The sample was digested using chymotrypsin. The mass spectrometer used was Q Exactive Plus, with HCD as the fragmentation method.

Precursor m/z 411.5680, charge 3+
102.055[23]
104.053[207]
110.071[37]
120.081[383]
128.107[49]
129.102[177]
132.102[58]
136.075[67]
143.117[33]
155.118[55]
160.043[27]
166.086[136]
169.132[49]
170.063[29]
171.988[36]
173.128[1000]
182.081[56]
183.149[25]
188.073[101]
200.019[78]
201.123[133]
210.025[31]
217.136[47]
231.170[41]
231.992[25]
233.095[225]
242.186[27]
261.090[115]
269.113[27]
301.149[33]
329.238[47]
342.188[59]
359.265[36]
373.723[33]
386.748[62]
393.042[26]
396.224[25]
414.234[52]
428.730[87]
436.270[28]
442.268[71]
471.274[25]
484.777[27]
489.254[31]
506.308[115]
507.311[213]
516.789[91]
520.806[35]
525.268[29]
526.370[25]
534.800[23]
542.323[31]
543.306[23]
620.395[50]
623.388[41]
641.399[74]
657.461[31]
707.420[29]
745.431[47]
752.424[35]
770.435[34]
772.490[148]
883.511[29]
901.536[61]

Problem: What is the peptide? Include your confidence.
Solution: SLMEN(deam)GKIKVL (secure)

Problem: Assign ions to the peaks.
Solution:
- Imm-E, 102.055
- Imm-M, 104.053
- y1, 132.102
- a2, 173.128
- b2, 201.123
- y2, 231.170
- int(N(deam)GK), 301.149
- y6(2+), 329.238
- y3, 359.265
- y7(2+), 386.748
- int(N(deam)GKI), 414.234
- y8-H2O(2+), 442.268
- y9(2+), 516.789
- y6, 657.461
- y7, 772.490
- y8-H2O, 883.511
- y8, 901.536